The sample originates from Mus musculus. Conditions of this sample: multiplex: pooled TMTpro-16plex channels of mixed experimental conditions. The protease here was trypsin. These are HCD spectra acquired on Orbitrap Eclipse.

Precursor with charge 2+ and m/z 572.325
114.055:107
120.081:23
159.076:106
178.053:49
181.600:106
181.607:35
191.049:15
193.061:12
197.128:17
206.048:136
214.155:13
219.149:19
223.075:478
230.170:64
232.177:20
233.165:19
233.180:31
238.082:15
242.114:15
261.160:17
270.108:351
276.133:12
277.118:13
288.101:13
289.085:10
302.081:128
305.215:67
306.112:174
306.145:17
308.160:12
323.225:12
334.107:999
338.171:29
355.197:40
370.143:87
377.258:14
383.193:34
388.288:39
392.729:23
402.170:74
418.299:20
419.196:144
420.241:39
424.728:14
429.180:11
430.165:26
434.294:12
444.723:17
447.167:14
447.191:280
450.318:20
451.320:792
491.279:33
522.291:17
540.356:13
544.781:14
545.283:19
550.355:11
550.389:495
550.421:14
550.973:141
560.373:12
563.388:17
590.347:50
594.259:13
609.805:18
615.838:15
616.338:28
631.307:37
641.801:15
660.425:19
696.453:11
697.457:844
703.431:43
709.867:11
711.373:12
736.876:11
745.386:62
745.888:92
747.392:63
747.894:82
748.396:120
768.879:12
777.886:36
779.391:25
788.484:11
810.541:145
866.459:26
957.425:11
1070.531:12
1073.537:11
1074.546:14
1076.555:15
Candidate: GM(ox)ELFVK(tmtpro) (0.90)
Calculated monoisotopic mass: 1142.6330 Da
Matched intensity: 59%
Source protein: Aminoacylase-1 (Acy1, Q99JW2)
Position in protein: 154-160
Order not fixed by the main ion series: G1-E3
Peaks accounted for: 451.32 is y1 +K(tmtpro) | 550.39 is y2 +V | 697.46 is y3 +F | 810.54 is y4 +L | 334.11 is b3 +GM(ox)E | 447.19 is b4 +L | 594.26 is b5 +F | 434.29 is y1-NH3 | 270.11 is b3-CH4SO | 383.19 is b4-CH4SO | 429.18 is b4-H2O | 306.11 is a3 | 419.20 is a4 | 233.17 is internal LF-CO | 261.16 is internal LF | 120.08 is immonium F | 305.22 is cleaved tag